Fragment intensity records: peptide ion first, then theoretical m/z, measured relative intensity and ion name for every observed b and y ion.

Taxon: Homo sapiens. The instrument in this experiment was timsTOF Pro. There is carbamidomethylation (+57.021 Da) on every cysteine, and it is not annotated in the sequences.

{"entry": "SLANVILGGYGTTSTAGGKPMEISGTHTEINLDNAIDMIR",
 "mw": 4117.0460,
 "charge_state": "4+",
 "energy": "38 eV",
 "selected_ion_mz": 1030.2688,
 "mass": [386.203,485.272,598.356,711.440,832.435,1174.589],
 "h": [100,50,55,54,59,62],
 "ion": ["b4","b5","b6","b7","y7","y10"]}

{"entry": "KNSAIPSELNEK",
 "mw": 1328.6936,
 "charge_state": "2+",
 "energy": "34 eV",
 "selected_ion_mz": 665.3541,
 "mass": [276.155,390.198,401.214,503.282,514.298,611.351,816.410,827.426,929.494,940.510,1087.563,1201.606],
 "h": [100,36,70,41,66,56,71,34,34,16,60,51],
 "ion": ["y2","y3","b4","y4","b5","b6","y7","b8","y8","b9","y10","y11"]}

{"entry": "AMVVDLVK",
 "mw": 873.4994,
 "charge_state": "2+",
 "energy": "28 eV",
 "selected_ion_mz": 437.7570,
 "mass": [359.265,474.292,573.361,672.429,803.470],
 "h": [97,100,74,82,95],
 "ion": ["y3","y4","y5","y6","y7"]}

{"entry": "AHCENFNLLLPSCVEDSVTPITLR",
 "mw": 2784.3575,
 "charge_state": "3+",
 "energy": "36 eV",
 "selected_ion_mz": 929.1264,
 "mass": [288.203,437.169,599.388,787.398,986.415,1001.563,1099.499,1573.789],
 "h": [94,100,66,93,69,54,70,32],
 "ion": ["y2","b7²⁺","y5","y14²⁺","b8","y9","b9","y14"]}

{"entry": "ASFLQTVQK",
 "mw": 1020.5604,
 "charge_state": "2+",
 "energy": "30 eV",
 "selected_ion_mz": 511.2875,
 "mass": [275.171,419.229,475.287,603.346,716.430,863.499,950.531],
 "h": [18,57,58,39,100,39,37],
 "ion": ["y2","b4","y4","y5","y6","y7","y8"]}

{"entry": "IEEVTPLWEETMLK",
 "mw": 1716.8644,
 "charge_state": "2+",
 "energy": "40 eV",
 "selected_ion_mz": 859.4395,
 "mass": [243.134,260.197,372.177,391.237,471.245,572.293,621.328,669.345,968.509,1049.534,1146.586,1458.682],
 "h": [42,73,65,73,73,81,74,29,44,50,100,63],
 "ion": ["b2","y2","b3","y3","b4","b5","y5","b6","b8","y8","y9","b12"]}

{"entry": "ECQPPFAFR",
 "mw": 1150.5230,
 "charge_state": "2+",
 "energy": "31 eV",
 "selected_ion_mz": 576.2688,
 "mass": [393.224,540.293,637.346,734.398,862.457],
 "h": [99,56,100,66,63],
 "ion": ["y3","y4","y5","y6","y7"]}

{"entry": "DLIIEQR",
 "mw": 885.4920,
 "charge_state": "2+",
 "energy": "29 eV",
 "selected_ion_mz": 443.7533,
 "mass": [229.118,303.178,342.202,432.220,545.304,658.388],
 "h": [31,27,7,23,100,42],
 "ion": ["b2","y2","b3","y3","y4","y5"]}

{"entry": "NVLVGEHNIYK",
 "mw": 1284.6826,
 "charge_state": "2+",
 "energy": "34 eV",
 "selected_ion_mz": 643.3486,
 "mass": [327.203,537.303,674.362,860.426,959.495,976.521,1072.579,1171.647],
 "h": [43,100,85,49,77,31,97,62],
 "ion": ["b3","y4","y5","y7","y8","b9","y9","y10"]}

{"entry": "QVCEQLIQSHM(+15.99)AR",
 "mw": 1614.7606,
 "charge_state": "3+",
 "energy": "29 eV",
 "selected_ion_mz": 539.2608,
 "mass": [393.191,486.258,530.250,550.287,617.282,694.824,745.341,758.350,858.425,871.434,971.509],
 "h": [40,36,79,83,100,60,47,68,78,35,46],
 "ion": ["y3","y8²⁺","y4","y9²⁺","y5","y11²⁺","y6","b6","y7","b7","y8"]}

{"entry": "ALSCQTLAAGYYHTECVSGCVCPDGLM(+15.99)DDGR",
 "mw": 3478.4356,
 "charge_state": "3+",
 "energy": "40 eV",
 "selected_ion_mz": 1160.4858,
 "mass": [560.250,774.381,779.335,907.352,973.477,991.415,1006.946,1022.397,1035.456,1151.446,1165.006,1172.458,1245.021,1282.501,1318.019,1351.061,1353.538,1509.632],
 "h": [100,52,55,91,28,57,56,75,8,57,56,56,68,60,43,58,66,57],
 "ion": ["b5","b7","y7","y16²⁺","b10","y9","b18²⁺","y18²⁺","b19²⁺","y10","b21²⁺","y20²⁺","b22²⁺","y22²⁺","y23²⁺","b24²⁺","y24²⁺","b27²⁺"]}

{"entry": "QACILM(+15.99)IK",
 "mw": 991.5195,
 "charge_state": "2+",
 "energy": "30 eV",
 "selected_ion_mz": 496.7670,
 "mass": [260.197,360.134,407.232,520.316,586.302,633.400,733.337,793.431,846.421,864.468],
 "h": [46,70,72,63,91,100,43,50,62,30],
 "ion": ["y2","b3","y3","y4","b5","y5","b6","y6","b7","y7"]}

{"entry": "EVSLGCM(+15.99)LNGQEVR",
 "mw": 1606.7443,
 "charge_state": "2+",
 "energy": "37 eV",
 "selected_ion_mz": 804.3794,
 "mass": [316.150,403.230,429.234,486.256,702.353,1179.525,1292.609,1433.640],
 "h": [67,40,100,38,60,35,17,62],
 "ion": ["b3","y3","b4","b5","y6","y10","y11","b13"]}

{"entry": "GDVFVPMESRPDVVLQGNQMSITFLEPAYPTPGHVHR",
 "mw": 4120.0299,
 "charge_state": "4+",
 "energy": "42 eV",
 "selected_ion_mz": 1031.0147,
 "mass": [272.124,419.193,518.261,616.320,702.379,803.427,861.442,900.480,1027.020,1063.543,1118.530],
 "h": [100,35,30,78,24,48,44,27,32,24,36],
 "ion": ["b3","b4","b5","y11²⁺","y6","y7","y15²⁺","y8","y18²⁺","y9","b10"]}